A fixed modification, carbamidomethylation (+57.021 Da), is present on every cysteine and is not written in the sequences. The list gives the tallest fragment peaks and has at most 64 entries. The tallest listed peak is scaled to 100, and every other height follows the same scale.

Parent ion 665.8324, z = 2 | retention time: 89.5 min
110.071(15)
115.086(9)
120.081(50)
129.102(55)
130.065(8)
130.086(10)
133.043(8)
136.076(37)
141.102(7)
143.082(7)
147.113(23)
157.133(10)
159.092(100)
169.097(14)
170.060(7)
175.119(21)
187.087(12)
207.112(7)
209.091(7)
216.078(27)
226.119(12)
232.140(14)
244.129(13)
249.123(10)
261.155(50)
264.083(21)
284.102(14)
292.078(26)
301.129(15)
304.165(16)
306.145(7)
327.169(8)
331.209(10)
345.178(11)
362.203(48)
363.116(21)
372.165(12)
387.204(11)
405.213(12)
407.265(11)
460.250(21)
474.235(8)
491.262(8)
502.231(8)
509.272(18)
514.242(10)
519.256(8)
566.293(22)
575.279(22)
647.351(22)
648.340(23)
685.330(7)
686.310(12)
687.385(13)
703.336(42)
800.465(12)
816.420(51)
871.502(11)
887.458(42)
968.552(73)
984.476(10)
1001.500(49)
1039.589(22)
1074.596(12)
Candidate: CMAPALAQEALR [fairly high]
Molecular formula: C55H95N17O17S2
Calculated mass: 1329.6533 Da
Explained intensity: 17%
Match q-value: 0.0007
Source protein: Tumor necrosis factor receptor type 1-associated DEATH domain protein (Tradd, Q3U0V2)
Species: Mus musculus
Observed mass: 1329.650 Da
Residues whose order the peaks leave open: C1-M2, A7-L11
Peak annotations: 968.55 y9 | 292.08 b2 | 1039.59 y10 | 363.12 b3 | 175.12 y1 | 264.08 a2 | 687.39 y6 | 800.47 y7 | 871.50 y8 | 133.04 a1
Likely co-fragmented peptide: AAWNALQDEVGR (2+), giving 143.08 b2 | 232.14 y2 | 331.21 y3 | 460.25 y4 | 514.24 b5 | 575.28 y5 | 703.34 y6 | 816.42 y7 | 887.46 y8 | 1001.50 y9

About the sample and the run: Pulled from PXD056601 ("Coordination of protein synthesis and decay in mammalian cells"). Source organism: Mus musculus. Protein cleavage by trypsin. Spectra were recorded on Orbitrap Exploris 480 using HCD fragmentation.